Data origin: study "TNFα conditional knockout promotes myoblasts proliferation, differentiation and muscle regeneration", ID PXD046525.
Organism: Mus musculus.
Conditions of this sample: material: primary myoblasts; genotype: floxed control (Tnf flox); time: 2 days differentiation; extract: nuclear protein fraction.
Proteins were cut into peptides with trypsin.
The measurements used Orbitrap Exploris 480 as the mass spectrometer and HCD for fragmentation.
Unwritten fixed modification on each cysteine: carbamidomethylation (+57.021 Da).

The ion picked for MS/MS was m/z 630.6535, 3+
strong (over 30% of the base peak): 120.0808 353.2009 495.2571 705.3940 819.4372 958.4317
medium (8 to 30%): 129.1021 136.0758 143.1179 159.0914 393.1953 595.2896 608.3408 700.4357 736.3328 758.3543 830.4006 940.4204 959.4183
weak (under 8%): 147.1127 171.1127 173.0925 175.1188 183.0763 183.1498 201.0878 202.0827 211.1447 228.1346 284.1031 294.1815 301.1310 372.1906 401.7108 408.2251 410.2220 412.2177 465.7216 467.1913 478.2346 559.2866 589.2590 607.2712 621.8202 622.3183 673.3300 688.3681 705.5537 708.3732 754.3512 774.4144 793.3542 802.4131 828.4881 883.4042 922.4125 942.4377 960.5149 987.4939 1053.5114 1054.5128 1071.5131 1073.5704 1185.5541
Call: EAYKDFFGINPISNFK 0.99
Bonds covered: 10 of 15
From protein: Sarcalumenin (Srl, Q7TQ48)
Position in protein: 398-413
Measured neutral mass: 1888.939 Da
Marked peaks: immonium F (120.0808), y1-H2O+ (129.1021), immonium Y (136.0758), internal GI-CO (143.1179), y1+ (147.1127), internal GI (171.1127), a2+ (173.0925), b2-H2O+ (183.0763), internal PI-CO (183.1498), b2+ (201.0878), internal SN (202.0827), internal PI (211.1447), internal IN (228.1346), y2+ (294.1815), y6++ (353.2009), y7-NH3++ (401.7108), y3+ (408.2251), y7++ (410.2220), internal NPIS (412.2177), internal DFFG (467.1913), y4-NH3+ (478.2346), y4+ (495.2571), internal PISNF (559.2866), b5-H2O+ (589.2590), b5+ (607.2712), y5+ (608.3408), y6-NH3+ (688.3681), y6+ (705.3940), b6-H2O+ (736.3328), y7-NH3+ (802.4131), y7+ (819.4372), b7-H2O+ (883.4042), b8-H2O+ (940.4204), b8+ (958.4317), b9-H2O+ (1053.5114), b9-H2O+ M+1 (1054.5128), b9+ (1071.5131), b10+ (1185.5541)